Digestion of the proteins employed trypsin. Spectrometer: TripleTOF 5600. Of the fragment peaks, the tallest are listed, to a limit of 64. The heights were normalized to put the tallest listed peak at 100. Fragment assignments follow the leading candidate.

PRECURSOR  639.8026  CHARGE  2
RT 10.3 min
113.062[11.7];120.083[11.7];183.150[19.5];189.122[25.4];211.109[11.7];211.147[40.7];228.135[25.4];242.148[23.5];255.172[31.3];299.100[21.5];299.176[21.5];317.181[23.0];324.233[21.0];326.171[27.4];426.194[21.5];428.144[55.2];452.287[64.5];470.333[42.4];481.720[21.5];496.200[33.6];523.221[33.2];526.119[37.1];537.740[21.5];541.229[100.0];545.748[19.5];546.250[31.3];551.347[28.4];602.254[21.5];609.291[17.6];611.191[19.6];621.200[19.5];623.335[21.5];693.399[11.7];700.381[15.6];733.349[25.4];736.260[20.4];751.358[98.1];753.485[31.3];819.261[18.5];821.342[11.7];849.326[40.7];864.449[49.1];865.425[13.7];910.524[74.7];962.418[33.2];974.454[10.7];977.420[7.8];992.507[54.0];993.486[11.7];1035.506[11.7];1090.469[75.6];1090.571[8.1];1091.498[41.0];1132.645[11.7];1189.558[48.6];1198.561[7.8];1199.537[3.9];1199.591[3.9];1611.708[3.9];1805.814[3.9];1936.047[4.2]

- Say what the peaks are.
  - 189.122: y2
- 228.135: QV internal
- 242.148: LQ internal
- 299.100: b4-H3PO4
- 317.181: y3
- 428.144: b5-H3PO4
- 452.287: PLLQ internal
- 526.119: b5
- 541.229: b6-H3PO4
- 621.200: b6-H2O
- 736.260: b7
- 751.358: b8-H3PO4
- 753.485: y7
- 821.342: a8
- 849.326: b8
- 864.449: b9-H3PO4
- 962.418: b9
- 992.507: b10-H3PO4
- 1090.469: b10
- 1189.558: b11

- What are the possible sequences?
  DGS[Phospho]GELPLLQVA (99%)